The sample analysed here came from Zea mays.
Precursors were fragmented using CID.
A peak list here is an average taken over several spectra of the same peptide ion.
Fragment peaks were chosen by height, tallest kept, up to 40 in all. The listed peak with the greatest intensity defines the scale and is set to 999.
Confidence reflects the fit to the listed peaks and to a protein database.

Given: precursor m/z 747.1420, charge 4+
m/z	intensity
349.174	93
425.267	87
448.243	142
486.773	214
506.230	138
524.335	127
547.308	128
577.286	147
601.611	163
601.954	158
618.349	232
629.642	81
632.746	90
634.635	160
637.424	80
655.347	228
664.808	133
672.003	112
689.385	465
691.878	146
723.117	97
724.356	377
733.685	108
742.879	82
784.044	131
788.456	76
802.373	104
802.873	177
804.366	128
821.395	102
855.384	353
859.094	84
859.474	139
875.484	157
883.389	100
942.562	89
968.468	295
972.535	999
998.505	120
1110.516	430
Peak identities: 349.174 -> y3; 448.243 -> y4; 547.308 -> y5; 618.349 -> y6; 689.385 -> y7; 788.456 -> y8; 875.484 -> y9; 972.535 -> y10; 486.773 -> y10++; 821.395 -> y25+++; 859.094 -> y26+++; 524.335 -> b5; 637.424 -> b6; 672.003 -> b20+++; 998.505 -> b20-H2O++; 742.879 -> precursor-NH3++++; 425.267 -> internal PTII
Peptide: VPTIILGMDVSHGSPGHSDIPSVAAVVSSR
Assignment confidence: fairly confident, 90%
Lower-ranked matches: none close
Modified residues: none
Bonds covered: 11 of 29